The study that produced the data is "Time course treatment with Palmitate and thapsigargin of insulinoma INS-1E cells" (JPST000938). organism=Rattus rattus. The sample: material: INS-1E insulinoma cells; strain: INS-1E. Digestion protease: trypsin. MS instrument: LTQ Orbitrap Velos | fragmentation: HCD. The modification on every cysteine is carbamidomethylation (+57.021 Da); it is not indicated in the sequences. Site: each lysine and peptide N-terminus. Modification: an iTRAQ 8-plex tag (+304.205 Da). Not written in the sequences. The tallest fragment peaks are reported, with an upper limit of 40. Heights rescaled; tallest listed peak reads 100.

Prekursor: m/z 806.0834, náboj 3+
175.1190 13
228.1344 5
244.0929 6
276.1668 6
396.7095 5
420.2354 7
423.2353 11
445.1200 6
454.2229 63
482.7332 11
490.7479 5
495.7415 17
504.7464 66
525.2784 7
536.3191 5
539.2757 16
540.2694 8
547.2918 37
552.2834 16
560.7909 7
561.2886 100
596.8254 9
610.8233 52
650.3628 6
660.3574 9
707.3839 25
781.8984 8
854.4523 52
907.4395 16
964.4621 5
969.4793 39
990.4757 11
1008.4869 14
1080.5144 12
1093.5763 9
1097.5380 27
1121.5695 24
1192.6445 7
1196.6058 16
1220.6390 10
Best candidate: DRSEDTLVVQDFGNIFTR - near certain
PTMs: only the fixed ones
Formula: C98[13C]7H166N29[15N]O35
Calculated monoisotopic mass: 2415.2337 Da
Mass error: -2.2 ppm
Explained intensity: 87%
Bonds covered: 15 of 17
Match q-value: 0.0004
Observed mass: 2415.228 Da
Assignments:
mz,ion
175.12,y1
228.13,int(VQ)
244.09,int(QD)
276.17,y2
396.71,b4^2
420.24,b1
423.24,y3
454.22,b5^2
495.74,b6-H2O^2
504.75,b6^2
536.32,y4
540.27,y9-H2O^2
552.28,b7-H2O^2
561.29,b7^2
610.82,b8^2
650.36,y5
660.36,b9^2
707.38,y6
781.90,b11^2
854.45,y7
907.44,b5
969.48,y8
990.48,b6-H2O
1008.49,b6
1080.51,y9-NH3
1093.58,a7
1097.54,y9
1121.57,b7
1192.64,a8
1196.61,y10
1220.64,b8